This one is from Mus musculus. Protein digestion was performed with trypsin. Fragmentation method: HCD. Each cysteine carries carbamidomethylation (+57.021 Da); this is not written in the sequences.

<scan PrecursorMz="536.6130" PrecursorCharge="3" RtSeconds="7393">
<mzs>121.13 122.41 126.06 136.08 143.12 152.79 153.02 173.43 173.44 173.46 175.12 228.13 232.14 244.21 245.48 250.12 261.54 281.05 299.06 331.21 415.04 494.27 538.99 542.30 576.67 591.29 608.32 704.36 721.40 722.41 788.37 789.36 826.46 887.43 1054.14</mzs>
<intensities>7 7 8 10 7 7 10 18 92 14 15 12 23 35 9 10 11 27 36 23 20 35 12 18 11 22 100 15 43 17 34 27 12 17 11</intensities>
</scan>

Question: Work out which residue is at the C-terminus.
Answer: Residue: arginine (R).

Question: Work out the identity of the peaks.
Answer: 608.32: y5, 721.40: y6, 494.27: y4, 788.37: b7, 331.21: y3, 232.14: y2, 591.29: y5-NH3, 542.30: b5, 887.43: b8, 175.12: y1, 228.13: int(NI), 136.08: Imm-Y

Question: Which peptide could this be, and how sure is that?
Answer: DKNIAMDVLNYVGR, 99%

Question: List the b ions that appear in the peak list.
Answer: b5, b7 and b8.

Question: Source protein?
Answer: Afadin- and alpha-actinin-binding protein (Ssx2ip, Q8VC66), residues 221 to 234.

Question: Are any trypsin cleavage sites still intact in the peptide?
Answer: The enzyme failed to cut after K2, giving a count of 1.

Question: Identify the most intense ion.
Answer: The annotation at m/z 608.32 is y5, which stands for the last 5 residues (NYVGR), charge 1+.